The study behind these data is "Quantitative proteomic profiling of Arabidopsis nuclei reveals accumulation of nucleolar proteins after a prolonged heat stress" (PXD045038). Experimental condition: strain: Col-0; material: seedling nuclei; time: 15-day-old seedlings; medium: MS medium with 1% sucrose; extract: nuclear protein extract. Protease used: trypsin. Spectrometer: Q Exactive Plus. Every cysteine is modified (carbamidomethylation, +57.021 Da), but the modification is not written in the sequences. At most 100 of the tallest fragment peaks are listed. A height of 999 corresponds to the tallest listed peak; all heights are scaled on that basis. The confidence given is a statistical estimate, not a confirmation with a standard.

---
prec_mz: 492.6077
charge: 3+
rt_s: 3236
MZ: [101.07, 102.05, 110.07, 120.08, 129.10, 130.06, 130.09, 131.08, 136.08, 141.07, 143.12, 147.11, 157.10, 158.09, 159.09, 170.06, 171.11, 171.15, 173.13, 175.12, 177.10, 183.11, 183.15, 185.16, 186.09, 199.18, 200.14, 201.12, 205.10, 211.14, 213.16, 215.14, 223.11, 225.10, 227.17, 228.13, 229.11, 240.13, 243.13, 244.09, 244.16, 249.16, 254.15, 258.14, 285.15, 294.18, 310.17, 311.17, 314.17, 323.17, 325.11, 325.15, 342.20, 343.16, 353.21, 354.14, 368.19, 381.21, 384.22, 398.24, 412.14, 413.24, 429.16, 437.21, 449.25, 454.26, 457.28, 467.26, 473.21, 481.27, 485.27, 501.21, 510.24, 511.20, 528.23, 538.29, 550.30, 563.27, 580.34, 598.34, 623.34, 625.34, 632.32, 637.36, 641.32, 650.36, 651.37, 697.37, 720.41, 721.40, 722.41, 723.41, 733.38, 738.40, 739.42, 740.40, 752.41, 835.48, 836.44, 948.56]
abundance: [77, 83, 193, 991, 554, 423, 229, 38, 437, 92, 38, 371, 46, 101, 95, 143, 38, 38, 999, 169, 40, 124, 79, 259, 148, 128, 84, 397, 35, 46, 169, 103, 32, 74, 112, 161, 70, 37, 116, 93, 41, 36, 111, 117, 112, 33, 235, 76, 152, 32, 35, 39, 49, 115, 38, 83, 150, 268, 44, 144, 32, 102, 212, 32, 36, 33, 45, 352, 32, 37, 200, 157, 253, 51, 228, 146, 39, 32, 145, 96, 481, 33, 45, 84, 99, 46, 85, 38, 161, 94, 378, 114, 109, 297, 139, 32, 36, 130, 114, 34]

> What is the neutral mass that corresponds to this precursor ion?
By the relation M = (m/z − 1.00728) × 3, M is 1474.801 Da.

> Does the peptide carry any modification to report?
None.

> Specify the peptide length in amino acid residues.
Peptide length = 13 residues.

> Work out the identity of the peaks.
147.11	y1 +K
310.17	y2 +Y
381.21	y3 +A
510.24	y4 +E
623.34	y5 +I
722.41	y6 +V
835.48	y7 +L
948.56	y8 +L
186.09	b2 +NA
429.16	b4 +NE
528.23	b5 +V
641.32	b6 +L
129.10	y1-H2O
130.09	y1-NH3
580.34	y10-NH3^2+
637.36	y11-NH3^2+
412.14	b4-NH3
836.44	b8-NH3
158.09	a2
738.40	precursor^2+
314.17	int IEA
325.15	int NEV-H2O
342.20	int EVL
343.16	int NEV
413.24	int VIEA
102.05	E immonium
136.08	Y immonium

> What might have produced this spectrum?
1. NANEVLLVIEAYK, probability 99%